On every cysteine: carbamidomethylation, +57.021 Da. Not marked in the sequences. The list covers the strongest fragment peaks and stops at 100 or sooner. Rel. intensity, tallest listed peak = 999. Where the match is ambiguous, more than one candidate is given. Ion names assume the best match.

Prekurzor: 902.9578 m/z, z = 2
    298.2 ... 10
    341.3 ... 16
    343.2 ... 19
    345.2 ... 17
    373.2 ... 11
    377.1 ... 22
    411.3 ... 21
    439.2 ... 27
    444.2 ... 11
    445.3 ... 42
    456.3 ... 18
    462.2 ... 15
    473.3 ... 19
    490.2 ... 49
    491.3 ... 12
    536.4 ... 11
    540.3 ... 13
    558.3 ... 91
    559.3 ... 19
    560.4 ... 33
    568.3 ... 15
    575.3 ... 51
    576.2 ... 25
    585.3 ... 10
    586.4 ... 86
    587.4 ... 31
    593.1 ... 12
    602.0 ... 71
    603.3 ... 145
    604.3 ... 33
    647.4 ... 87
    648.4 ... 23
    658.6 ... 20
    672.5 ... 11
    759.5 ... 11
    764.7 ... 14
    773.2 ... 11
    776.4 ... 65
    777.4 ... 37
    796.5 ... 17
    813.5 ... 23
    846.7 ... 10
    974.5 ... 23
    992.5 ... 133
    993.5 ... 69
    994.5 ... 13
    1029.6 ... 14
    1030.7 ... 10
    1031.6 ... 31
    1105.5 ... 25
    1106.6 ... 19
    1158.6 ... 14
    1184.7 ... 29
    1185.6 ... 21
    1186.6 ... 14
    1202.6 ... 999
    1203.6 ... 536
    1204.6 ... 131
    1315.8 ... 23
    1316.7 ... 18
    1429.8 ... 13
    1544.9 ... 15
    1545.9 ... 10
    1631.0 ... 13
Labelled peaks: 345.2 y3, 560.4 y5, 647.4 y6, 776.4 y7, 992.5 y9, 1105.5 y10, 1202.6 y11, 602.0 y11(2+), 658.6 y12(2+), 490.2 b4, 603.3 b5, 813.5 b7, 1158.6 b10, 974.5 y9-H2O, 1184.7 y11-H2O, 586.4 b5-NH3, 575.3 a5, 491.3 b4 13C, 587.4 b5-NH3 13C, 604.3 b5 13C, 648.4 y6 13C, 777.4 y7 13C, 993.5 y9 13C, 1106.6 y10 13C, 1203.6 y11 13C
Rank 1: LFDNLPLSEESSQGLR
Match probability: 99%
Alternative assignments: nothing close
Chemical formula: C78H125N21O28
Calculated monoisotopic mass: 1803.9003 Da
Error: +0.4 ppm
Share of listed intensity explained: 76%
Bonds covered: 8 of 15
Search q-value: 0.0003
Protein: P110 membrane protein (p110, Q600G1)
Position in protein: 1107-1122
Taxon: Mesomycoplasma hyopneumoniae

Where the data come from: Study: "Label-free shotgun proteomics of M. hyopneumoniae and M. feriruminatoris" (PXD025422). The study's record names Mesomycoplasma hyopneumoniae 232 and Mycoplasma feriruminatoris. Sample details: strain: 232; material: cells; medium: Hayflick medium without glucose with 0.5% sodium pyruvate; time: 48 h growth. Enzymatic digestion was performed using trypsin. Tandem mass spectra were obtained on LTQ Orbitrap Velos by means of CID fragmentation. The fragment scans are low resolution (about ±0.5 m/z).